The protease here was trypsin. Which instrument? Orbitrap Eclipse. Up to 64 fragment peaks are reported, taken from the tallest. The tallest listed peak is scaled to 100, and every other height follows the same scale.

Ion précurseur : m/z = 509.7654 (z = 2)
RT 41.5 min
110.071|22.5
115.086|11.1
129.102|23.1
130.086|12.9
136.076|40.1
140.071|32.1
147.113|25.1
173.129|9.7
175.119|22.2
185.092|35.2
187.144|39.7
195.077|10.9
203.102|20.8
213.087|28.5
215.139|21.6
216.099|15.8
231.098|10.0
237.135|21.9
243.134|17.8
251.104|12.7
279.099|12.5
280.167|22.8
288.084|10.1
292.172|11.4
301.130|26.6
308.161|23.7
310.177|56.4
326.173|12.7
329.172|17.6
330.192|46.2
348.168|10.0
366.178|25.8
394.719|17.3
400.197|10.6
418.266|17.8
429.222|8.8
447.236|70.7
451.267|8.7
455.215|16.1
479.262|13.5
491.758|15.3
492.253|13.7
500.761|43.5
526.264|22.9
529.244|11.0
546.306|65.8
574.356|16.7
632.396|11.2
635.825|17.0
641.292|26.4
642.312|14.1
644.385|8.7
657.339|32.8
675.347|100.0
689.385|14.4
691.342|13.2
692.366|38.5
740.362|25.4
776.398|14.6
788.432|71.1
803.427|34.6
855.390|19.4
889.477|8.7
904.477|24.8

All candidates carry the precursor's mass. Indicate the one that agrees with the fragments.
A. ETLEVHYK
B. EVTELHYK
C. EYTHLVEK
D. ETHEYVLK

Answer A: ETLEVHYK. For the b and y ions, the match counts are 9 for A, 4 for B, 2 for C and 5 for D.

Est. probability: 0.99
Identified fragments: 675.347: y5 | 788.432: y6 | 447.236: y3 | 546.306: y4 | 310.177: y2 | 500.761: precursor-18^2+ | 136.076: imm(Y) | 187.144: internal TL-28 | 657.339: y5-18 | 213.087: b2-18 | 301.130: internal HY | 366.178: internal EVH | 147.113: y1 | 129.102: y1-18 | 110.071: imm(H) | 237.135: internal VH | 215.139: internal TL | 203.102: a2 | 243.134: internal LE | 329.172: y5-18^2+ | 394.719: y6^2+ | 455.215: b4-18 | 479.262: internal LEVH | 691.342: b6-18 | 130.086: y1-17 | 326.173: b3-18 | 529.244: internal EVHY | 400.197: internal VHY | 231.098: b2 | 348.168: internal EVH-18 | 889.477: y7
Likely interfering peptide: YDVDYTSR (2+, m/z 509.73): 175.119: y1 | 279.099: b2 | 526.264: y4 | 641.292: y5 | 740.362: y6 | 855.390: y7